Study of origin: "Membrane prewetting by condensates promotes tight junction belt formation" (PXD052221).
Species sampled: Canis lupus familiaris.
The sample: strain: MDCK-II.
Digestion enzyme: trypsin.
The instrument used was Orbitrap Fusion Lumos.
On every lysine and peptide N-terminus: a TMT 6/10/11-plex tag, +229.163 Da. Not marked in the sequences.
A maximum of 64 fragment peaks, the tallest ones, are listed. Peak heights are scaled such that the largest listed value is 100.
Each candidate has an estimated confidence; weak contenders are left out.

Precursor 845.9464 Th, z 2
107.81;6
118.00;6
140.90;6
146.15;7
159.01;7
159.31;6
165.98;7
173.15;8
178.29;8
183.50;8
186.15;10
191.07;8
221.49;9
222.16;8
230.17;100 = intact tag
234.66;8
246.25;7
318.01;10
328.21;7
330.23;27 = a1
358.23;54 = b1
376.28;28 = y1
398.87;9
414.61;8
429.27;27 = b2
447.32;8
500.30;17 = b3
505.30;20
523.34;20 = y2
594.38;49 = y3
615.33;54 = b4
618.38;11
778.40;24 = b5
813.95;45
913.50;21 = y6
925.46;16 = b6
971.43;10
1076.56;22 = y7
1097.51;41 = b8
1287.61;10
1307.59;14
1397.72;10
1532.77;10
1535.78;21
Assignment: QAADYFGDAFK
How sure: secure, 99%
PTMs: only the fixed ones
Formula: C73[13C]8H117N15[15N]2O22
Mass error: +0.8 ppm
Share of listed intensity explained: 62%
Bond coverage: 9 of 10
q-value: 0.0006
Protein: Programmed cell death 6-interacting protein (PDCD6IP, A0A8C0PIN7)
Protein positions: 219-229
Residues whose order the peaks leave open: G7-D8